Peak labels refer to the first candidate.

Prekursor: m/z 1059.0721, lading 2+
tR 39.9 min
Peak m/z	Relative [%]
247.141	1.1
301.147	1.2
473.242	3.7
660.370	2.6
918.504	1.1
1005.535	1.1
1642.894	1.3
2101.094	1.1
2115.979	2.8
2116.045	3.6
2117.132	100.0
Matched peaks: 247.141 b2 | 473.242 y5 | 660.370 b6 | 1642.894 y17 | 2117.132 precursor
Top candidate: FVIDGKPAAGLEVTFVPGGSR
Match confidence: 60%
Other candidates: another sequence or form (prob. 40%)
Measured neutral mass: 2116.130 Da

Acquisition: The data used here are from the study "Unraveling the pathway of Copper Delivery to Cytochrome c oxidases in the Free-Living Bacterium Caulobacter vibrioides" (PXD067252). The sample was prepared from Caulobacter vibrioides NA1000. Sample details: strain: NA1000; material: whole cells. Protein cleavage by trypsin. The measurements were made on timsTOF Pro.